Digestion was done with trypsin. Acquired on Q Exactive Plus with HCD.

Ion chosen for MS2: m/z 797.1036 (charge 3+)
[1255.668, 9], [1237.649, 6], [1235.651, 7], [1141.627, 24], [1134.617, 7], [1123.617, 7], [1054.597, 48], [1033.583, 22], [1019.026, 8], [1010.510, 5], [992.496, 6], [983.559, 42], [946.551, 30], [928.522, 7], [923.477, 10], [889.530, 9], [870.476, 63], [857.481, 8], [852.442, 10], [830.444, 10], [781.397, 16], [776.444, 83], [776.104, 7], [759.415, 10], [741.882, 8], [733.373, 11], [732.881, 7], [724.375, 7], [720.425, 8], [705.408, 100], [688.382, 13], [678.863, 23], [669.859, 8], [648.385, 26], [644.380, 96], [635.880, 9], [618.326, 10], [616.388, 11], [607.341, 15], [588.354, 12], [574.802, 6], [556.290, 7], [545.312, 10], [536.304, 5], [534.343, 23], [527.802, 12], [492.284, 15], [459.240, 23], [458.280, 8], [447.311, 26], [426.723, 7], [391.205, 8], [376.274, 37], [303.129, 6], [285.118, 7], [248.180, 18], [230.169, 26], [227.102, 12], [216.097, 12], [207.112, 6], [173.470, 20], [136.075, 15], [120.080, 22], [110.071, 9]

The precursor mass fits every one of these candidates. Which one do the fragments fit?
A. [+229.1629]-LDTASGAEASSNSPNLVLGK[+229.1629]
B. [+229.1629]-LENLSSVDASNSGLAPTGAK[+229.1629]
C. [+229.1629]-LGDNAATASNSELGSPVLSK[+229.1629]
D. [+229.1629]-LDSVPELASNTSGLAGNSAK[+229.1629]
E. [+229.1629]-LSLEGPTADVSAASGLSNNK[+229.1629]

Answer: D
Count the b and y ions that match: 2 for A, 2 for B, 2 for C, 17 for D and 1 for E.

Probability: 99%
Peak identities: int NT (216.097), int PE (227.102), intact tag (230.169), int SNT-H2O (285.118), int SNT (303.129), y1 (376.274), y2 (447.311), b2 (458.280), y3 (534.343), b3 (545.312), a4 (616.388), b4 (644.380), y4 (648.385), y5-NH3 (688.382), y5 (705.408), y6-NH3 (759.415), y6 (776.444), b6 (870.476), y7 (889.530), y8 (946.551), b7 (983.559), y9 (1033.583), b8 (1054.597), b9-H2O (1123.617), b9 (1141.627), b10-H2O (1237.649), b10 (1255.668)